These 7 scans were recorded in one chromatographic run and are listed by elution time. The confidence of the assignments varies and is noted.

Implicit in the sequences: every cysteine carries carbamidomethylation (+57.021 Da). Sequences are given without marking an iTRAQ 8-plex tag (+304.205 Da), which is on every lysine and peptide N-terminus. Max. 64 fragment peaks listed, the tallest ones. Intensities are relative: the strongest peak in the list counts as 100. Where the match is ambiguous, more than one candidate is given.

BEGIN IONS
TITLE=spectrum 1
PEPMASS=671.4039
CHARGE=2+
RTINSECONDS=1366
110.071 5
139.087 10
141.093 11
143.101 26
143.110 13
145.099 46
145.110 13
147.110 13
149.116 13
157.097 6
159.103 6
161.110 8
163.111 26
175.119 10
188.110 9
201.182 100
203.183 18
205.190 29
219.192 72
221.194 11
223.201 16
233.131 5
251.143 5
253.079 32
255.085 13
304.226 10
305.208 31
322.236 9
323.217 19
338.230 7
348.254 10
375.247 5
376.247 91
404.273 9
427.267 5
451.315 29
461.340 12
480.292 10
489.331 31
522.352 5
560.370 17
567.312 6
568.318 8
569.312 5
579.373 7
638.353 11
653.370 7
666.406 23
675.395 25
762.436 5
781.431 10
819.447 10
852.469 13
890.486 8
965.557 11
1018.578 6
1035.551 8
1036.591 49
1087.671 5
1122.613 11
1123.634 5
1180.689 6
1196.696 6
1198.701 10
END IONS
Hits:
1. ALADSGAK at M+1, confident
Species: Penaeus vannamei
Precursor neutral mass: 1340.793 Da (M+1 peak)
Order not fixed by the main ion series: none
Matched peaks:
451.315  y1
522.352  y2
579.373  y3
666.406  y4
781.431  y5
852.469  y6
965.557  y7
376.247  b1
489.331  b2
560.370  b3
675.395  b4
819.447  b6
890.486  b7
348.254  a1
461.340  a2
305.208  cleaved tag

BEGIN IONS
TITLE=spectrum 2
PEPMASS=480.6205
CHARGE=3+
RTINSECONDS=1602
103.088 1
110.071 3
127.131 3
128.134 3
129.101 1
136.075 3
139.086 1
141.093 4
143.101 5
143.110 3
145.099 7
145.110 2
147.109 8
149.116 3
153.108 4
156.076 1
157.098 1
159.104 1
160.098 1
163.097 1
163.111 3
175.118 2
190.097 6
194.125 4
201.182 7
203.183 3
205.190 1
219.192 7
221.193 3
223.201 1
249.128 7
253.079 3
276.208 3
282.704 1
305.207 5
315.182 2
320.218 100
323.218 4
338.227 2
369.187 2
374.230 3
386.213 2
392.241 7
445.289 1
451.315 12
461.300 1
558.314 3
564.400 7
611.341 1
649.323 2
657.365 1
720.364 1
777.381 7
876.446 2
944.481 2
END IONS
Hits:
1. SPCAGVIK, probable
Mass error: -2.1 ppm
Species: Penaeus vannamei
Precursor neutral mass: 1438.840 Da
Order not fixed by the main ion series: P2-C3
Matched peaks:
451.315  y1
564.400  y2
282.704  y2²⁺
392.241  b1
649.323  b3
720.364  b4
777.381  b5
876.446  b6
461.300  a2

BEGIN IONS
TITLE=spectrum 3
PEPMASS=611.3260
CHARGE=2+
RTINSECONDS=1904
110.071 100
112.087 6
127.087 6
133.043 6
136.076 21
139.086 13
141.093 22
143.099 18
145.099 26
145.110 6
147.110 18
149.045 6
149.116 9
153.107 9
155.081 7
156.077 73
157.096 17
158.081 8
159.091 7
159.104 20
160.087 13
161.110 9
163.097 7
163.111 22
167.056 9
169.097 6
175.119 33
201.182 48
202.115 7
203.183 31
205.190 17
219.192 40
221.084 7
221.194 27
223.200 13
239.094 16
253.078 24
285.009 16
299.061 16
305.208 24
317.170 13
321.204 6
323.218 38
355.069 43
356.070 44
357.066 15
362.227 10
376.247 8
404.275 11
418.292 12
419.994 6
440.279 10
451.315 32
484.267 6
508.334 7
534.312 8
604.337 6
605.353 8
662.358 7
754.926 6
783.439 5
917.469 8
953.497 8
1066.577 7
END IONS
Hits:
1. GSVGFGSGLH, unlikely
Precursor neutral mass: 1220.637 Da
Matched peaks:
156.077  y1
362.227  b1
605.353  b4
953.497  b8
1066.577  b9
110.071  imm H

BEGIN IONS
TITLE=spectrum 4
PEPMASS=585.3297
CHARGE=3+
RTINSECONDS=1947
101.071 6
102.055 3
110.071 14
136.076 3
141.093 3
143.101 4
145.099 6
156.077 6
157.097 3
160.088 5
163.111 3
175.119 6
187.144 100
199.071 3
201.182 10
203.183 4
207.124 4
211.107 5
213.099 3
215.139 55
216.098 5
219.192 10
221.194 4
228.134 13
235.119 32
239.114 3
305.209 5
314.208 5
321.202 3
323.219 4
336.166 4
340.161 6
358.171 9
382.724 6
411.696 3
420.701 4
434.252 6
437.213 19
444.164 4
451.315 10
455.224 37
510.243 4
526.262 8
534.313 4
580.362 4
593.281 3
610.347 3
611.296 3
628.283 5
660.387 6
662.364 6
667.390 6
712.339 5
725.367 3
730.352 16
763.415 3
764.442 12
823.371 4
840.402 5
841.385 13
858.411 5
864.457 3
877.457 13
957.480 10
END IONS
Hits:
1. ELDTNLPSEK, probable
Mass error: -2.6 ppm
Species: Penaeus vannamei
Precursor neutral mass: 1752.967 Da
Order not fixed by the main ion series: L2-D3
Matched peaks:
451.315  y1
580.362  y2
667.390  y3
764.442  y4
382.724  y4²⁺
434.252  b1
662.364  b3
763.415  b4
877.457  b5
102.055  imm E
305.209  cleaved tag

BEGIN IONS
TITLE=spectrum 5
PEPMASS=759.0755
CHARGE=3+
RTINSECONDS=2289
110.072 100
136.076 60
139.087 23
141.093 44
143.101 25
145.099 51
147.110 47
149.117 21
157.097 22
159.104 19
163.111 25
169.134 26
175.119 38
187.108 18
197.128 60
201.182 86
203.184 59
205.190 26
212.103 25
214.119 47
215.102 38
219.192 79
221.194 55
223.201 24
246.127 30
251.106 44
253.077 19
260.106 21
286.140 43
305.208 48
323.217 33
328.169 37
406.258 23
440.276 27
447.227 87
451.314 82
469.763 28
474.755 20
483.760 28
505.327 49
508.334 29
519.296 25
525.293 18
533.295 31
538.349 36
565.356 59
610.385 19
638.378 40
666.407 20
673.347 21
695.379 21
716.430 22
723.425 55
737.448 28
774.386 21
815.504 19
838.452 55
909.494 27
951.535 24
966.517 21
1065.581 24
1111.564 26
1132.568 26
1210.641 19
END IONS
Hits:
1. YGIVGDGVVCIDGTGGK, confident
Mass error: -4.1 ppm
Precursor neutral mass: 2274.205 Da
Order not fixed by the main ion series: Y1-G2, G5-D6
Matched peaks:
451.314  y1
508.334  y2
565.356  y3
666.407  y4
723.425  y5
838.452  y6
951.535  y7
1111.564  y8
1210.641  y9
525.293  b2
638.378  b3
737.448  b4
909.494  b6
966.517  b7
1065.581  b8
440.276  a1
610.385  a3
286.140  int IDG
136.076  imm Y
305.208  cleaved tag

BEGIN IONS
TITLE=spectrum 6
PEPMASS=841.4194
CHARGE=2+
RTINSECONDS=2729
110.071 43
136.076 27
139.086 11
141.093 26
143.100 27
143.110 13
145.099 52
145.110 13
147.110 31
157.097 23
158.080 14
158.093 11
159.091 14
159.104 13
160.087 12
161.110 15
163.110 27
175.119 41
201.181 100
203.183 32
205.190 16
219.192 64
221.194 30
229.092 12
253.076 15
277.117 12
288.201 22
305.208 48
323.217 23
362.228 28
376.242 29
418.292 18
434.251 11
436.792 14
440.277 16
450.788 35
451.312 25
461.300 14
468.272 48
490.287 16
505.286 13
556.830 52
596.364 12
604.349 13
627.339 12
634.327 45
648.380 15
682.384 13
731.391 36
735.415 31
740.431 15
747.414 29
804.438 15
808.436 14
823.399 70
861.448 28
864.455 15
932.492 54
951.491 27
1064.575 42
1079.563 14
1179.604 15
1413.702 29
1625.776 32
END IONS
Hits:
1. AEEIGGAFENNLN, probable
Mass error: -1.2 ppm
Species: Penaeus vannamei
Precursor neutral mass: 1680.824 Da
Order not fixed by the main ion series: E9-N13
Matched peaks:
376.242  b1
505.286  b2
634.327  b3
747.414  b4
804.438  b5
861.448  b6
932.492  b7
1079.563  b8
305.208  cleaved tag

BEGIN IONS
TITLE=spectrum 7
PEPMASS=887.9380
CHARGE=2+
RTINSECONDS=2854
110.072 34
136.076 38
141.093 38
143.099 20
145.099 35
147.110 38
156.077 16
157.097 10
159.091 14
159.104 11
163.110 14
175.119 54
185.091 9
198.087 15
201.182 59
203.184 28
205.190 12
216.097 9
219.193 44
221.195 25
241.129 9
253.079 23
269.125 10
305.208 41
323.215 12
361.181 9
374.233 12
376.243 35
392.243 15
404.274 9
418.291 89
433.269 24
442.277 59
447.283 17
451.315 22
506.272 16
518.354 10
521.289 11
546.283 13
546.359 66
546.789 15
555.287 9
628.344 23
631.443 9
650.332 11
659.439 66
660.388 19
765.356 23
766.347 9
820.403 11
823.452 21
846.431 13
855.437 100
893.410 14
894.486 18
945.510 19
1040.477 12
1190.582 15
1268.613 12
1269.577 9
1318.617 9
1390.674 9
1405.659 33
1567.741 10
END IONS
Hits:
1. SEEDQFLDALM(+15.99)R at M+1, probable
Species: Penaeus vannamei
Precursor neutral mass: 1773.861 Da (M+1 peak)
Order not fixed by the main ion series: L7-D8, A9-M11
Matched peaks:
175.119  y1
506.272  y4
392.243  b1
521.289  b2
650.332  b3
765.356  b4
893.410  b5
1040.477  b6
1268.613  b8
442.277  y4-CH4SO
945.510  y8-CH4SO
1318.617  y11-CH4SO
855.437  p-CH4SO²⁺

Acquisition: The sample under study is from Penaeus vannamei. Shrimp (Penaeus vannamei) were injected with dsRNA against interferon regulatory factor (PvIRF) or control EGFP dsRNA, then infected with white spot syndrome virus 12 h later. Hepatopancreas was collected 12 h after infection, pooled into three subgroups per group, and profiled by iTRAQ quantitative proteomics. Sample details: material: hepatopancreas; treatment: white spot syndrome virus infection; time: 12 h post infection. Enzymatic digestion was performed using trypsin. Acquisition instrument: Q Exactive HF.